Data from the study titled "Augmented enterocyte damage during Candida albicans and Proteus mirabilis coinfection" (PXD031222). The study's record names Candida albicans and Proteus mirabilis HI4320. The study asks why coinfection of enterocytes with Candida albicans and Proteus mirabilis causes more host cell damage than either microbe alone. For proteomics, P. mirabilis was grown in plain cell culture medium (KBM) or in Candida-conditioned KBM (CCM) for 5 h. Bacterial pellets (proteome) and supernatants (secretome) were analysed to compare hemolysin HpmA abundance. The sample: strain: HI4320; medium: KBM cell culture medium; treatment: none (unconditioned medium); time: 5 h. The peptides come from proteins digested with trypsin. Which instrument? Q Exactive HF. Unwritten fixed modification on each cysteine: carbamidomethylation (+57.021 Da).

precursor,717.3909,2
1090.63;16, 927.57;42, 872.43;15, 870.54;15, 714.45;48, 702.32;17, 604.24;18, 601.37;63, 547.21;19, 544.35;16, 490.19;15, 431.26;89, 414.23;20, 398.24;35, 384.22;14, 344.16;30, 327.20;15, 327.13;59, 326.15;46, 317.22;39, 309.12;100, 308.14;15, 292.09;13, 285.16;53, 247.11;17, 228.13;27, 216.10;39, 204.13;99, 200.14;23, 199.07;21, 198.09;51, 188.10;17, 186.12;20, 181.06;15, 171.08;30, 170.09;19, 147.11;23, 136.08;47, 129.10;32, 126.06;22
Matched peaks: [(147.11, "y1"), (204.13, "y2"), (317.22, "y3"), (431.26, "y4"), (544.35, "y5"), (601.37, "y6"), (714.45, "y7"), (870.54, "y9"), (927.57, "y10"), (1090.63, "y11"), (216.10, "b2"), (344.16, "b3"), (129.10, "y1-H2O"), (186.12, "y2-H2O"), (414.23, "y4-NH3"), (198.09, "b2-H2O"), (199.07, "b2-NH3"), (326.15, "b3-H2O"), (327.13, "b3-NH3"), (490.19, "b4-NH3"), (547.21, "b5-NH3"), (604.24, "b6-NH3"), (702.32, "b7-H2O"), (872.43, "b9-H2O"), (188.10, "a2"), (200.14, "IN-CO internal"), (228.13, "IN internal"), (285.16, "GIN internal"), (327.20, "GGVL internal"), (398.24, "LGIN internal"), (136.08, "Y immonium")]
First choice: QSQYGGVLGINIGK
Conf.: very high
Close rivals: none found
PTMs: none
Elemental formula: C63H104N18O20
Precursor error: -0.1 ppm
Matched intensity: 81%
Bond coverage: 11 of 13
Protein match: Dihydroorotate dehydrogenase (quinone) (pyrD, B4EVC3)
Residues: 129-142
Species: Proteus mirabilis
Residues the ladder does not order: Q1-S2, G6-V7